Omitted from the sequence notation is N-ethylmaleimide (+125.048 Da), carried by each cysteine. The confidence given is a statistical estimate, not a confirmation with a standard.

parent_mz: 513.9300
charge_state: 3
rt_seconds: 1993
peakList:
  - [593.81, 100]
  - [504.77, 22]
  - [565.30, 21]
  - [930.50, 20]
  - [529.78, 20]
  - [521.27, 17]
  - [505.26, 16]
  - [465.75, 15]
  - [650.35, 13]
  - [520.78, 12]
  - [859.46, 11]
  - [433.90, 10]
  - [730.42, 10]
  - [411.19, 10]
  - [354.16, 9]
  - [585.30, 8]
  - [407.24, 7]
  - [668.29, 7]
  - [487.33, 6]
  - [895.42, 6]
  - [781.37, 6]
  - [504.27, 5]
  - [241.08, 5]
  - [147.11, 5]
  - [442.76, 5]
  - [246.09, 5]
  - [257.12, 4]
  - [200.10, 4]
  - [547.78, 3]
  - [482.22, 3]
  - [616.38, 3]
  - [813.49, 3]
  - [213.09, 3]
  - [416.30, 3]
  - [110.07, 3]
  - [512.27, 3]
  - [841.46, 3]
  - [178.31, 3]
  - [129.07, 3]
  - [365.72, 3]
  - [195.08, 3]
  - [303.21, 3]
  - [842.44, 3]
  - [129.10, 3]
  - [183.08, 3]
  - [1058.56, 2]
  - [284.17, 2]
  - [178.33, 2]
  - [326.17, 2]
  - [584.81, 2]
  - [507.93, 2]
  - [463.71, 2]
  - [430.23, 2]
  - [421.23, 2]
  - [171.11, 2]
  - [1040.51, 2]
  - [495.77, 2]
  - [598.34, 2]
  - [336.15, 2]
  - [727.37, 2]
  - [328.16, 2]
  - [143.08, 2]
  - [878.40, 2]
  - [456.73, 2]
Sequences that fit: {"[Glu->pyro-Glu]-EELGAQAENEALRK": 0.75, "none of these": 0.25}
Precursor neutral mass: 1538.768 Da
Annotated peaks: int(GA) 129.07 | y1-H2O 129.10 | y1 147.11 | int(LG) 171.11 | int(AQ) 200.10 | a2 213.09 | b2 241.08 | int(GAQ) 257.12 | y2 303.21 | a3 326.17 | b3-H2O 336.15 | b3 354.16 | y6 2+ 365.72 | b4 411.19 | y3 416.30 | y7-H2O 2+ 421.23 | y7 2+ 430.23 | y12 3+ 433.90 | y8 2+ 465.75 | b5 482.22 | y4 487.33 | parent-H2O 3+ 507.93 | y9-H2O 2+ 520.78 | y9-NH3 2+ 521.27 | y9 2+ 529.78 | y10 2+ 565.30 | y11-H2O 2+ 584.81 | y11-NH3 2+ 585.30 | y11 2+ 593.81 | y5 616.38 | y12 2+ 650.35 | y6 730.42 | y7-NH3 842.44 | y7 859.46 | y8 930.50 | y9 1058.56

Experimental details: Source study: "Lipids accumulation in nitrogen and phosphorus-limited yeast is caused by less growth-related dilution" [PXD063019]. The study covers Yarrowia lipolytica and Rhodotorula toruloides. Sample conditions: strain: IFO0880; material: cells; method: label-free data-dependent acquisition, Orbitrap Fusion Lumos. Protease: trypsin. Fragmentation method: HCD.